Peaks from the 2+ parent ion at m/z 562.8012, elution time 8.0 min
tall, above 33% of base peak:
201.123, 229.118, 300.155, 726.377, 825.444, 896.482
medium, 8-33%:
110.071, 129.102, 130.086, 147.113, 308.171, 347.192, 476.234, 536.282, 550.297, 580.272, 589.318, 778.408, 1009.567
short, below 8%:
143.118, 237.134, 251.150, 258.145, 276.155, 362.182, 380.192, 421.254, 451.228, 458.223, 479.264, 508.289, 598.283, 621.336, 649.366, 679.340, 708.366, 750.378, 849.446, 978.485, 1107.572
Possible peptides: {"DLAVHLEAEK": 0.99}
Mods: none; Formula: C49H81N13O17; Matched intensity: 92%; Backbone bonds with an ion: 9 of 9; Precursor neutral mass: 1123.588 Da
Annotated peaks: 147.113: y1, 276.155: y2, 347.192: y3, 476.234: y4, 589.318: y5, 726.377: y6, 825.444: y7, 896.482: y8, 1009.567: y9, 229.118: b2, 300.155: b3, 536.282: b5, 649.366: b6, 778.408: b7, 849.446: b8, 978.485: b9, 129.102: y1-H2O, 130.086: y1-NH3, 258.145: y2-H2O, 458.223: y4-H2O, 708.366: y6-H2O, 201.123: a2, 508.289: a5, 237.134: internal VH, 251.150: internal HL, 308.171: internal AVH, 362.182: internal HLE-H2O, 380.192: internal HLE, 421.254: internal LAVH, 451.228: internal HLEA, 479.264: internal VHLE, 110.071: Imm-H

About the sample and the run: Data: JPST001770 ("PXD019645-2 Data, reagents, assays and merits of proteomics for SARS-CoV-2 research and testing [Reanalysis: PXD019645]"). Proteins were digested with trypsin. The instrument used was Orbitrap Fusion Lumos.